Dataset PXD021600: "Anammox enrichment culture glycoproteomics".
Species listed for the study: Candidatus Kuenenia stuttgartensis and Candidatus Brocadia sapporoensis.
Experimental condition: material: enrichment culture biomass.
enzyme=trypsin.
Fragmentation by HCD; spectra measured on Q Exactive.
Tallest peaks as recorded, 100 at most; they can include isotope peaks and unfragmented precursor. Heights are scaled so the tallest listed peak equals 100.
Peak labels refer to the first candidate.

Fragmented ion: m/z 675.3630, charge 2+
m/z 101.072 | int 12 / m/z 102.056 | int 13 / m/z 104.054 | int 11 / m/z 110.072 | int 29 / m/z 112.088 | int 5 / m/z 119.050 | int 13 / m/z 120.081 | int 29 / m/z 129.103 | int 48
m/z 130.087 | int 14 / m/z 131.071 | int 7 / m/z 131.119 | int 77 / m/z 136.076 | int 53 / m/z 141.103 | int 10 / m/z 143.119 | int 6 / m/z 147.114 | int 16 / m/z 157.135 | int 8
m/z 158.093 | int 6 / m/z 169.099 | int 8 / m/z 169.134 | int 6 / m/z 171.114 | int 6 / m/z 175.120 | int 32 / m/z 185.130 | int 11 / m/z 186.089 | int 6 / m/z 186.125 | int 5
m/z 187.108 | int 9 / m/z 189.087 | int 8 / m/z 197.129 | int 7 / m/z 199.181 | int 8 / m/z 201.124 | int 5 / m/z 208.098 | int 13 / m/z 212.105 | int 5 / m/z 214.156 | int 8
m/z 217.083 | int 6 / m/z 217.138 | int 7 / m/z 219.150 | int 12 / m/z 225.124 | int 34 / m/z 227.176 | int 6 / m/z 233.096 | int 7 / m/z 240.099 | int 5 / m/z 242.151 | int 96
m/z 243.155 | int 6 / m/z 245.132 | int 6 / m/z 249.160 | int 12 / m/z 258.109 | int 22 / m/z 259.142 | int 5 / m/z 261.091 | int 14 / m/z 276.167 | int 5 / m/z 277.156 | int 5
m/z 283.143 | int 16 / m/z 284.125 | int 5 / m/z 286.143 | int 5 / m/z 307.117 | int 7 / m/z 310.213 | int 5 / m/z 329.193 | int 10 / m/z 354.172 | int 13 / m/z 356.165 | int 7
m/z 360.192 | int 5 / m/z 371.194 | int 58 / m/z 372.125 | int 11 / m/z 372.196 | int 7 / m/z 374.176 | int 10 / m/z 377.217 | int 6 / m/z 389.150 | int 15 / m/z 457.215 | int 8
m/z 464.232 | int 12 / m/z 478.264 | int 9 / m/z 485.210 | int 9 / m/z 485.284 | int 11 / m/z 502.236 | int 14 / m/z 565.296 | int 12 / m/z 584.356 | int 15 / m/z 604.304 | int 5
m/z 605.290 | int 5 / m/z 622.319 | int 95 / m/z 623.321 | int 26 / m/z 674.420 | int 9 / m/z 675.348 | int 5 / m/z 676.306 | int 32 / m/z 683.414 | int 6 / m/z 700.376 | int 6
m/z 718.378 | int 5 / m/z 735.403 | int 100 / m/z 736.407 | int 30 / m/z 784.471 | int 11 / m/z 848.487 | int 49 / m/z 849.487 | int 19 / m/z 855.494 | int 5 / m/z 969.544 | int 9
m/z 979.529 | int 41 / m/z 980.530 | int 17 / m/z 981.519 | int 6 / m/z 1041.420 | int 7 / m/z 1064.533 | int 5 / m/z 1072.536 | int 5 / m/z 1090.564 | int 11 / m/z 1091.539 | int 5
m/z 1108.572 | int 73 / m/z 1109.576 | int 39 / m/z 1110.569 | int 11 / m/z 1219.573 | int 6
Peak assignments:
mz,ion
175.120,y1 +R
276.167,y2 +T
377.217,y3 +T
478.264,y4 +T
565.296,y5 +S
622.319,y6 +G
735.403,y7 +L
848.487,y8 +I
979.529,y9 +M
1108.572,y10 +E
242.151,b2 +LQ
371.194,b3 +E
502.236,b4 +M
158.093,y1-NH3
259.142,y2-NH3
360.192,y3-NH3
604.304,y6-H2O
605.290,y6-NH3
718.378,y7-NH3
1090.564,y10-H2O
1091.539,y10-NH3
225.124,b2-NH3
485.210,b4-NH3
214.156,a2
143.119,LG-CO internal
171.114,LG internal
189.087,ST internal
199.181,IL-CO internal
217.138,MI-CO internal
227.176,IL internal
233.096,EM-CO internal
240.099,QE-H2O internal
245.132,MI internal
258.109,QE internal
261.091,EM internal
356.165,EMI-H2O internal
374.176,EMI internal
389.150,QEM internal
101.072,Q immonium
102.056,E immonium
104.054,M immonium
112.088,R-NH3 immonium
243.155,b2 M+1
372.196,b3 M+1
623.321,y6 M+1
736.407,y7 M+1
849.487,y8 M+1
980.530,y9 M+1
1109.576,y10 M+1
1110.569,y10 M+2
Likeliest peptide: LQEMILGSTTTR - high
Formula: C56H100N16O20S
Monoisotopic mass: 1348.7021 Da
Error: +7.0 ppm
Protein match: UspA domain-containing protein (KsCSTR_29220, Q1Q5U2)
Species: Kuenenia stuttgartiensis
Precursor neutral mass: 1348.711 Da
Order taken from the database: L1-Q2